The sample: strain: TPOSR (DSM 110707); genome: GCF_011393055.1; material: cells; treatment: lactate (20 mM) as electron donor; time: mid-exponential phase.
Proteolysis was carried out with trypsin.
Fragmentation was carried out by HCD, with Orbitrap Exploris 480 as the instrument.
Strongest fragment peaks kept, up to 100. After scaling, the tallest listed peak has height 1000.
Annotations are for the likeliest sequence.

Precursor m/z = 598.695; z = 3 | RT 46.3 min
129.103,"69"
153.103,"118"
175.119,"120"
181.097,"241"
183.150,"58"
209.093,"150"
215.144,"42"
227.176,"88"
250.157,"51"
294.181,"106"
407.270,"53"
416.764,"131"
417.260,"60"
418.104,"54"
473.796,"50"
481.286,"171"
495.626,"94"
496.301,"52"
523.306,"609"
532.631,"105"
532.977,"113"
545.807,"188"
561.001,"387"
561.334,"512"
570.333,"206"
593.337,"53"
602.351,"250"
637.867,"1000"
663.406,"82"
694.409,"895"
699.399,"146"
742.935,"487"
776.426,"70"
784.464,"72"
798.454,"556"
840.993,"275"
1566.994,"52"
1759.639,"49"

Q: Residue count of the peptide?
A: Residues: 16.

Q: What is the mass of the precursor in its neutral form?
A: 1793.063 Da, obtained as 3 × (m/z − 1.00728).

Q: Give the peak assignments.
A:
175.119  y1
416.764  y7^2
481.286  y8^2
545.807  y9^2
602.351  y10^2
637.867  y11^2
694.409  y12^2
742.935  y13^2
495.626  y13^3
784.464  y14^2
523.306  y14^3
840.993  y15^2
561.001  y15^3
227.176  b2
407.270  b4
593.337  y10-H2O^2
153.103  internal-T(-18.01)P-CO
181.097  internal-T(-18.01)P
294.181  internal-IT(-18.01)P
417.260  internal-LRF
561.334  y15^3 isotope

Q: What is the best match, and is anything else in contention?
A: LIT(-18.01)PIAIEEGLRFAIR
Confidence: highly likely
Close rivals: none